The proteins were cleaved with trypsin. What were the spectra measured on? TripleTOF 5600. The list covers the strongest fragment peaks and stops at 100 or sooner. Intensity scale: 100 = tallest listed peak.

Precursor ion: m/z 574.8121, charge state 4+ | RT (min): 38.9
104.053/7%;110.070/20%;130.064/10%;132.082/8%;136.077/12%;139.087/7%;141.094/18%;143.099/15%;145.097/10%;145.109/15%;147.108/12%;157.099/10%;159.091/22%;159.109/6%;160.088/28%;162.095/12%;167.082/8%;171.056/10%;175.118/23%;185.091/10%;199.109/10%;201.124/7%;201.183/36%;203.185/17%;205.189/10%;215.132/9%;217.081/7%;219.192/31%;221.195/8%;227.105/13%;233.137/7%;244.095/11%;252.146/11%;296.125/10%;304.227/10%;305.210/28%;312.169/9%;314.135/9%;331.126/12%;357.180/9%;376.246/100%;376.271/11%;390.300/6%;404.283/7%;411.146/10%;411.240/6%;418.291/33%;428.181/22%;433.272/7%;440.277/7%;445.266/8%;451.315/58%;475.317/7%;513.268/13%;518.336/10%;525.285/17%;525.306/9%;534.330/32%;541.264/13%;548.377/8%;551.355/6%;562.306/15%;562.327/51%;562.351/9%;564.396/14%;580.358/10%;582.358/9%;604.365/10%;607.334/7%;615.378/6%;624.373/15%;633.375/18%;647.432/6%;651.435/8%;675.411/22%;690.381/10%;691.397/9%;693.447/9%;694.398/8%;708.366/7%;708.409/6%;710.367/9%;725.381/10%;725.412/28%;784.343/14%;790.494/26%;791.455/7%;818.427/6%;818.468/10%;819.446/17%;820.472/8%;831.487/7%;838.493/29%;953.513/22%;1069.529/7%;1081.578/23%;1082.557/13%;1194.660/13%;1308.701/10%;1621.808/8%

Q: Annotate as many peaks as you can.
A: 175.118 [y1] | 411.240 [y3] | 525.285 [y4] | 725.412 [y6] | 838.493 [y7] | 953.513 [y8] | 1081.578 [y9] | 1194.660 [y10] | 1308.701 [y11] | 1621.808 [y14] | 376.246 [b1] | 562.327 [b2] | 675.411 [b3] | 607.334 [y5-NH3] | 708.366 [y6-NH3] | 820.472 [y7-H2O] | 710.367 [y12-H2O^2+] | 534.330 [a2] | 296.125 [internal PSE-H2O] | 314.135 [internal PSE] | 331.126 [internal SEN] | 541.264 [internal PSENI] | 110.070 [imm. H] | 159.091 [imm. W] | 305.210 [cleaved tag]

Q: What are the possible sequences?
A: [iTRAQ8plex]-AWIPSENIQDITVNVHR
Conf.: 99%

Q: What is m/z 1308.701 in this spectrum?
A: The ion y11 accounts for m/z 1308.701: the last 11 residues (NIQDITVNVHR), charge 1+.

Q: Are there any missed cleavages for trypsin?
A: It has none.